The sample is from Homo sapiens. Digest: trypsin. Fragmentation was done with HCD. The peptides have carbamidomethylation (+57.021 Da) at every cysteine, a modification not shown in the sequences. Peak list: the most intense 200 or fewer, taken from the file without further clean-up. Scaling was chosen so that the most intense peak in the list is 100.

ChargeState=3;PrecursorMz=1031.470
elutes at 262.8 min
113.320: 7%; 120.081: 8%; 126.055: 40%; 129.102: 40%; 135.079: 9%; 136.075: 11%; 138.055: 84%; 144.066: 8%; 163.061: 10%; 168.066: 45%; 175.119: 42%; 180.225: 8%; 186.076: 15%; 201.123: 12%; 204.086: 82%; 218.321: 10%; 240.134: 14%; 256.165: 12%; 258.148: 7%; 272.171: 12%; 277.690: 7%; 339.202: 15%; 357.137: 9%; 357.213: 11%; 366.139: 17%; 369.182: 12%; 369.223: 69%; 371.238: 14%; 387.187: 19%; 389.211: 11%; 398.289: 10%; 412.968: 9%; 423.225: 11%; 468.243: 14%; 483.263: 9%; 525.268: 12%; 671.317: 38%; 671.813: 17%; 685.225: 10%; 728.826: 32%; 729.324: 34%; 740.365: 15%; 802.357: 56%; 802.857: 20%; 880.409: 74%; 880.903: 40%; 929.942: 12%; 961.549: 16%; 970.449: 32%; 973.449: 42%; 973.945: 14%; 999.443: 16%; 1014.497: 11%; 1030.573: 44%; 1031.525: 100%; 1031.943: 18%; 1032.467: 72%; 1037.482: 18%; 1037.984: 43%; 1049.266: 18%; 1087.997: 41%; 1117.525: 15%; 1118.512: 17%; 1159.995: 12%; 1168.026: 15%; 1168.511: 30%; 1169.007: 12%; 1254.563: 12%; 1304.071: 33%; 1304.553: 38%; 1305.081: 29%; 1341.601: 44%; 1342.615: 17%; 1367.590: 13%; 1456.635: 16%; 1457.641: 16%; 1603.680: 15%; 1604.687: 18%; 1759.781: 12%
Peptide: VGVTEGSQCTGASVGVFN(deam)SHFTEEQNPPR
Conf.: 0.99
Mods: deamidation on N18; Chemical formula: C130H198N38O48S; Theoretical neutral mass: 3091.3941 Da; Matched intensity: 55%; Backbone bonds with an ion: 20 of 28; Organism: Homo sapiens; Order not fixed by the main ion series: V1-V3, G6-Q8, G11-A12, G15-V16, T22-E23, E24-Q25
Fragment assignments: [(120.081, "imm. F"), (129.102, "a2"), (175.119, "y1"), (201.123, "int(VT)"), (256.165, "b3"), (272.171, "y2"), (339.202, "b4-H2O"), (357.213, "b4"), (369.223, "y3"), (387.187, "int(GVTE)"), (468.243, "b5-H2O"), (483.263, "y4"), (525.268, "b6-H2O"), (671.317, "y11²⁺"), (671.813, "y11²⁺ iso1"), (728.826, "y12²⁺"), (729.324, "y12²⁺ iso1"), (740.365, "y6"), (802.357, "y13²⁺"), (802.857, "y13²⁺ iso1"), (880.409, "y15²⁺"), (880.903, "y15²⁺ iso1"), (929.942, "y16²⁺"), (970.449, "y8"), (973.449, "y17²⁺"), (973.945, "y17²⁺ iso1"), (1037.482, "y19²⁺"), (1037.984, "y19²⁺ iso1"), (1087.997, "y20²⁺"), (1117.525, "y9"), (1168.026, "y21²⁺"), (1168.511, "b23-NH3²⁺"), (1169.007, "b23-NH3²⁺ iso1"), (1254.563, "y10"), (1304.071, "y24²⁺"), (1341.601, "y11"), (1342.615, "y11 iso1"), (1456.635, "y12"), (1457.641, "y12 iso1"), (1603.680, "y13"), (1604.687, "y13 iso1"), (1759.781, "y15")]